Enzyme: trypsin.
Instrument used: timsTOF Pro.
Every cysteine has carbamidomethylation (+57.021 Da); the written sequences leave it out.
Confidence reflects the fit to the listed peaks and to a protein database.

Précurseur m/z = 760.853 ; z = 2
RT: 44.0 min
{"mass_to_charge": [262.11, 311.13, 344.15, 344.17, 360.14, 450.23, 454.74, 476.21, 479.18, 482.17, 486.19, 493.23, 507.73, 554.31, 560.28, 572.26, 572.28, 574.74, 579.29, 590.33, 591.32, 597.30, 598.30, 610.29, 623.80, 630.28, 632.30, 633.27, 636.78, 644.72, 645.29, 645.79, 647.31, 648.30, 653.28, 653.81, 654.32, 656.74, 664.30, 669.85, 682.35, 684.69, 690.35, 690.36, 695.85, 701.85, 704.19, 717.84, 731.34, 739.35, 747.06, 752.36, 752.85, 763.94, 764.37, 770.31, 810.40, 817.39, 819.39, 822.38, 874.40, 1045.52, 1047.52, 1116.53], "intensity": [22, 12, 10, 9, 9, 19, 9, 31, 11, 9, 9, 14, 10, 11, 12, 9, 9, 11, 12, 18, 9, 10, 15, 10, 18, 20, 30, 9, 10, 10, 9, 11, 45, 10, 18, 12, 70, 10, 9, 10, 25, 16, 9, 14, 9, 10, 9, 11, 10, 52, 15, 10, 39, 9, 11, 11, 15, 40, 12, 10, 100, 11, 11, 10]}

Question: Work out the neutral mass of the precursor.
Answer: From (m/z − 1.00728) × 2 we get 1519.691 Da.

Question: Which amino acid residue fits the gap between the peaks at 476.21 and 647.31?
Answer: For a gap of 171.10, the match is lysine (K) with carbamylation, with residue mass 171.10.

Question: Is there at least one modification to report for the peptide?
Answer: Yes; carbamylation on K5 and oxidation on M11.

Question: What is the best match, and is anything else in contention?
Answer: DVFNK[+43.0058]GYGFGM[+15.9949]VK (prob. 0.90)

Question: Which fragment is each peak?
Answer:
- 344.15: b6-NH3^2
- 450.23: y4
- 476.21: b4
- 590.33: y6-CH4SO
- 597.30: y5
- 630.28: b5-NH3
- 645.29: y11-NH3^2
- 645.79: y11-NH3^2 isotope
- 647.31: b5
- 653.81: y11^2
- 654.32: y6
- 752.36: parent-NH3^2
- 810.40: y8-CH4SO
- 817.39: y7
- 874.40: y8
- 1045.52: y9

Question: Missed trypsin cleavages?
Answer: No site was missed.